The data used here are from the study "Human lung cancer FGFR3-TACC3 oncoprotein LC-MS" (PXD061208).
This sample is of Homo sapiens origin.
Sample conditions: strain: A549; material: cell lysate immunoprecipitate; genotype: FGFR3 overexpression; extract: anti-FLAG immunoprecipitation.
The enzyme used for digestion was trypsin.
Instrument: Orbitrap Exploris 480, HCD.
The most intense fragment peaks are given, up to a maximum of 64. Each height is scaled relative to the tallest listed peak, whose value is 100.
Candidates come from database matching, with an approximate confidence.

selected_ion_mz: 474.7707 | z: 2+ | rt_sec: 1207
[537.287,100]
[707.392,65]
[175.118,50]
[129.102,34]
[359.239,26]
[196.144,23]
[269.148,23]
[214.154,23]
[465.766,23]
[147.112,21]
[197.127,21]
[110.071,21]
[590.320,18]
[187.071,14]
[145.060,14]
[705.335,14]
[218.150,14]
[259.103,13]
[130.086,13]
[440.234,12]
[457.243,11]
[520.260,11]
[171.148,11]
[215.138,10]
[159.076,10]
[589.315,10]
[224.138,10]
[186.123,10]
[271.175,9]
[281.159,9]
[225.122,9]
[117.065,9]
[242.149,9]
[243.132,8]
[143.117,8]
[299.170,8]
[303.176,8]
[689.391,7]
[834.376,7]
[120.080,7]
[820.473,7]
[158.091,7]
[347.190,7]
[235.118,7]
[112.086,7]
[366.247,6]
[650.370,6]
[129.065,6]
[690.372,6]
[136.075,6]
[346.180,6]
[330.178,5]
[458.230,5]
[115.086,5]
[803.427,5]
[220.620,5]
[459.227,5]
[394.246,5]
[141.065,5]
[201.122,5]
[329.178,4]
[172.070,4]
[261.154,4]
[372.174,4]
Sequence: QLGLPHQR
Assignment confidence: firm
Could also be: none in contention
Error: -3.4 ppm
Share of listed intensity explained: 51%
Bond coverage: 7 of 7
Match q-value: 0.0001
From protein: Probable ATP-dependent RNA helicase DDX27 (DDX27, Q96GQ7)
Location: 743-750
Species: Homo sapiens
Neutral mass: 947.527 Da
Residues the ladder does not order: none
Annotation: 175.118 is y1; 303.176 is y2; 440.234 is y3; 537.287 is y4; 269.148 is y4++; 650.370 is y5; 707.392 is y6; 820.473 is y7; 242.149 is b2; 299.170 is b3; 158.091 is y1-NH3; 520.260 is y4-NH3; 690.372 is y6-NH3; 224.138 is b2-H2O; 225.122 is b2-NH3; 281.159 is b3-H2O; 394.246 is b4-H2O; 214.154 is a2; 271.175 is a3; 465.766 is p-H2O++; 235.118 is internal PH; 110.071 is Imm-H; 112.086 is Imm-R-NH3